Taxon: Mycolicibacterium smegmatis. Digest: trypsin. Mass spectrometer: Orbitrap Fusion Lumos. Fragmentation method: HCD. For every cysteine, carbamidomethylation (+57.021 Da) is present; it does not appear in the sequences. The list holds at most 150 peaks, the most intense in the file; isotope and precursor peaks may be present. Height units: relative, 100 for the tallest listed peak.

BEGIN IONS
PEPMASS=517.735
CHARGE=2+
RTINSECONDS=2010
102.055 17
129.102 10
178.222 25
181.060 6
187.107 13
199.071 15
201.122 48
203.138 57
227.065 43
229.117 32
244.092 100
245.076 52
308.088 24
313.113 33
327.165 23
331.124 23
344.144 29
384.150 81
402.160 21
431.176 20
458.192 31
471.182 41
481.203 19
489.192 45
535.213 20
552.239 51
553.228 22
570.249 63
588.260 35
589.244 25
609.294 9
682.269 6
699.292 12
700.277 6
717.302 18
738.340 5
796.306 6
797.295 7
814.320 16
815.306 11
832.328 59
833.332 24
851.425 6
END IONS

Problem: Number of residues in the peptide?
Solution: 10 amino acid residues.

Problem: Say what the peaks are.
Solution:
y2+ +LA: 203.138
b2+ +NE: 244.092
b3+ +S: 331.124
b4+ +A: 402.160
b5+ +S: 489.192
b6+ +V: 588.260
b7+ +E: 717.302
b8+ +D: 832.328
b2-NH3+: 227.065
b3-H2O+: 313.113
b4-H2O+: 384.150
b5-H2O+: 471.182
b6-H2O+: 570.249
b7-H2O+: 699.292
b7-NH3+: 700.277
b8-H2O+: 814.320
b8-NH3+: 815.306
SV internal: 187.107
VE-CO internal: 201.122
VE internal: 229.117
ED internal: 245.076
VED internal: 344.144
SVED internal: 431.176
imm(E): 102.055
b8+ 13C: 833.332

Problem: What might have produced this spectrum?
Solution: NESASVEDLA (99%)

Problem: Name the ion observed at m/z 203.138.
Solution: The signal at m/z 203.138 is annotated y2+: the last 2 residues (LA), charge 1+.

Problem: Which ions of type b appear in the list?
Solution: b2, b3, b4, b5, b6, b7 and b8.

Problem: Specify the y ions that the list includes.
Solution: y2.

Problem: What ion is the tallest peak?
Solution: Peak at m/z 244.092, assigned b2+: the first 2 residues (NE), charge 1+.